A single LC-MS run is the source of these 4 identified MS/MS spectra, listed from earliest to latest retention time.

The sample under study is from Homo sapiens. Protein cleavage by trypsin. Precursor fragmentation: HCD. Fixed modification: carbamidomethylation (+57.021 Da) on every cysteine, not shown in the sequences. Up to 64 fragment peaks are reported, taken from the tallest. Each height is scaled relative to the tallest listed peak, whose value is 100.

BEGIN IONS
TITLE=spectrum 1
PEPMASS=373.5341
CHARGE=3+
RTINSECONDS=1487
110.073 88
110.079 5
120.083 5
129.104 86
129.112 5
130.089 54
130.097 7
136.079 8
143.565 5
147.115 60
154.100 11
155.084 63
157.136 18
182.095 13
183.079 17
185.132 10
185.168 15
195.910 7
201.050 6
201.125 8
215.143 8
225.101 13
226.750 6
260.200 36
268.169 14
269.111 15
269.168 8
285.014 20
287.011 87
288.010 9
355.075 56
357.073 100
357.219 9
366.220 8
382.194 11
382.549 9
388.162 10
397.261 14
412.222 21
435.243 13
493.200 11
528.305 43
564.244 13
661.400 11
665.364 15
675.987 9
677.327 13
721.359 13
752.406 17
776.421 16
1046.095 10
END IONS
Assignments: {"y1+ +K": 147.115, "y2+ +L": 260.200, "y3+ +H": 397.261, "y4+ +M": 528.305, "y5+ +H": 665.364, "y6+ +S": 752.406, "y7++ +A": 412.222, "b2+ +[-17.0265]-QA": 183.079, "y1-H2O+": 129.104, "y1-NH3+": 130.089, "a2+": 155.084, "a3+": 268.169, "internal-MHL": 382.194, "H immonium": 110.073}
Candidate: [-17.0265]-QAIASHMHLK
Match confidence: 99%
Runners-up: -
Modified residues: cyclisation to pyroglutamate on the N-terminus
Elemental formula: C49H79N15O13S
Precursor error: +9.1 ppm

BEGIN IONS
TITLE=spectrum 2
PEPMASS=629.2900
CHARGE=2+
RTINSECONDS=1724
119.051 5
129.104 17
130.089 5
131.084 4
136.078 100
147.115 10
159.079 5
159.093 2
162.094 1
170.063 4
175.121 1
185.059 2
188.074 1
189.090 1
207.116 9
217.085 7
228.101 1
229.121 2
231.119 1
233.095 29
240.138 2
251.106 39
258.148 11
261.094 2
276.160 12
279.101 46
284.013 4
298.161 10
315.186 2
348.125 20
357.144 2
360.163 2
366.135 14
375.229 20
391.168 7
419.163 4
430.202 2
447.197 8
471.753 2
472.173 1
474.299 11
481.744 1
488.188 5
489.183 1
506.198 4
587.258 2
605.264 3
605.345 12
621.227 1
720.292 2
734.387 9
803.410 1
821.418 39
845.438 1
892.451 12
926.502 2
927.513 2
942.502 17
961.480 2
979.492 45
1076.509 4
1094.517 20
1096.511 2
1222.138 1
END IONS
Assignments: {"y1+ +K": 147.115, "y2+ +E": 276.160, "y3+ +V": 375.229, "y4+ +V": 474.299, "y5+ +M": 605.345, "y6+ +E": 734.387, "y7+ +S": 821.418, "y8+ +A": 892.451, "y9+ +S": 979.492, "y10+ +D": 1094.517, "b2+ +YD": 279.101, "b3+ +S": 366.135, "y1-H2O+": 129.104, "y1-NH3+": 130.089, "y2-H2O+": 258.148, "y7-H2O+": 803.410, "y9-H2O+": 961.480, "y10-H2O+": 1076.509, "b2-H2O+": 261.094, "b3-H2O+": 348.125, "b4-H2O+": 419.163, "b5-H2O+": 506.198, "a2+": 251.106, "internal-SA-CO": 131.084, "internal-SA": 159.079, "internal-SE-CO": 189.090, "internal-SE": 217.085, "internal-VE": 229.121, "internal-MV": 231.119, "internal-EMV": 360.163, "internal-SEMV": 447.197, "Y immonium": 136.078}
Candidate: YDSASEMVVEK
Match confidence: 99%
Runners-up: -
Modified residues: none
Elemental formula: C53H84N12O21S
Precursor error: +4.8 ppm

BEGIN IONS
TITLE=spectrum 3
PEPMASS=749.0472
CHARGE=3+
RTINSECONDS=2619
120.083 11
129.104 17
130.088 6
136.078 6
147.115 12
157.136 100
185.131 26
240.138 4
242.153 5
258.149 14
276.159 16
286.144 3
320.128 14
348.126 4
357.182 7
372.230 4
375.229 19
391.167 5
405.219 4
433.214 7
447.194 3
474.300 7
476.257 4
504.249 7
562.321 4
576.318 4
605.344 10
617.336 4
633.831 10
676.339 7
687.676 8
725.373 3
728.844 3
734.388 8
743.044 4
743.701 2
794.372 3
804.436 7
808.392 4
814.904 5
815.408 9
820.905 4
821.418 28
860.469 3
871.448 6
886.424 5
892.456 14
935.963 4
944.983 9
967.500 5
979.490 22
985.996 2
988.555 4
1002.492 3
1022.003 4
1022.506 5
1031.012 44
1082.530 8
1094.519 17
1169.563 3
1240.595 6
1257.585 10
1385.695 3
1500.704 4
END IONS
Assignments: {"y1+ +K": 147.115, "y2+ +E": 276.159, "y3+ +V": 375.229, "y4+ +V": 474.300, "y5+ +M": 605.344, "y6+ +E": 734.388, "y7+ +S": 821.418, "y8+ +A": 892.456, "y9+ +S": 979.490, "y10+ +D": 1094.519, "y11+ +Y": 1257.585, "y12+ +K": 1385.695, "y13+ +D": 1500.704, "y14++ +K": 814.904, "y15++ +L": 871.448, "y16++ +F": 944.983, "y17++ +D": 1002.492, "y18++ +G": 1031.012, "y18+++": 687.676, "y19+++ +I": 725.373, "b2+ +AI": 185.131, "b3+ +G": 242.153, "b4+ +D": 357.182, "b5+ +F": 504.249, "b6+ +L": 617.336, "b8+ +KD": 860.469, "b9+ +K": 988.555, "b10++ +Y": 576.318, "b11++ +D": 633.831, "b15++": 820.905, "b16++ +M": 886.424, "b17++ +V": 935.963, "y1-H2O+": 129.104, "y1-NH3+": 130.088, "y2-H2O+": 258.149, "y18-H2O++": 1022.003, "y18-NH3++": 1022.506, "a2+": 157.136, "a5+": 476.257, "parent-H2O+++": 743.044, "internal-IGD": 286.144, "internal-GDF": 320.128, "internal-SEM": 348.126, "internal-KDK": 372.230, "internal-IGDF": 433.214, "internal-SEMV": 447.194, "F immonium": 120.083, "Y immonium": 136.078, "y14++ iso1": 815.408}
Candidate: AIGDFLKDKYDSASEMVVEK
Match confidence: 99%
Runners-up: -
Modified residues: none
Elemental formula: C99H157N23O34S
Precursor error: +9.5 ppm

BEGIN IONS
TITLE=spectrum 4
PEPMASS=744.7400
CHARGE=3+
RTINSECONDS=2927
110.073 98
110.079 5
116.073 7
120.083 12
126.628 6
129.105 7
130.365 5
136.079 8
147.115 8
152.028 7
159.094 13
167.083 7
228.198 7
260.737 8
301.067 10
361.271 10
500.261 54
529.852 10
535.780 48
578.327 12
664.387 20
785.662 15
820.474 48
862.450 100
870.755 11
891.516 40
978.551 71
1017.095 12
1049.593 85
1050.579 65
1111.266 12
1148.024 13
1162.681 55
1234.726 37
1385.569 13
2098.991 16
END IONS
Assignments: {"y6+": 664.387, "y8+ +GV": 820.474, "y9+ +A": 891.516, "y10+ +S": 978.551, "y11+ +A": 1049.593, "y12+ +I": 1162.681, "b8+": 862.450, "b9++ +H": 500.261, "b10++ +A": 535.780, "H immonium": 110.073, "F immonium": 120.083}
Candidate: ATRESAFVHAIASAGVAFAVTR
Match confidence: 90%
Runners-up: -
Modified residues: none
Elemental formula: C99H158N30O29
Precursor error: +7.6 ppm